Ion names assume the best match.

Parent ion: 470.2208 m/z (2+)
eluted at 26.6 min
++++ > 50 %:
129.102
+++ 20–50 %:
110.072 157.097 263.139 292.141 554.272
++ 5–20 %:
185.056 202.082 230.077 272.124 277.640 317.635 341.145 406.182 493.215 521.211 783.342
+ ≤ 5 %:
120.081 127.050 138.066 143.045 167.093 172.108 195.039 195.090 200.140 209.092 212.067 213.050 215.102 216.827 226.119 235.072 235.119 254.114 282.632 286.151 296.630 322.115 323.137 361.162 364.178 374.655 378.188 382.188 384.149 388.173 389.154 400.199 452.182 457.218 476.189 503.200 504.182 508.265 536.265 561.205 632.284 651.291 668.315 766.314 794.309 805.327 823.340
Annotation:
263.139: y2
400.199: y3
457.218: y4
554.272: y5
277.640: y5^2
668.315: y6
783.342: y7
157.097: b2
272.124: b3
382.188: y3-18
651.291: y6-17
766.314: y7-17
254.114: b3-18
129.102: a2
167.093: int. GH-28
195.090: int. GH
202.082: int. DN-28
215.102: int. VD
230.077: int. DN
235.119: int. HP
292.141: int. PGH
384.149: int. DNPG
406.182: int. NPGH
110.072: imm. H
120.081: imm. F
Proposed sequence: GVDNPGHPF
Reliability: very strong
Mods: none
Intensity explained: 74%
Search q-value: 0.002
Measured neutral mass: 938.427 Da
Residues the ladder does not order: G1-V2, P8-F9

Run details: The sample was obtained from Siniperca chuatsi. The study profiles the peptidome of Chouguiyu, a traditional fermented mandarin fish, after 0, 4 and 8 days of fermentation, with three samples per time point. It aims to identify ACE inhibitory peptides, their precursor proteins, and the microbes whose proteases may form them. Conditions of this sample: material: fermented fish (Chouguiyu); treatment: spontaneous fermentation; time: 8 days fermentation; extract: peptide extract (0.01 M HCl, ethanol deproteinised). Keep in mind that nobody digested this sample with a protease before measuring it. Acquisition: HCD on Q Exactive HF.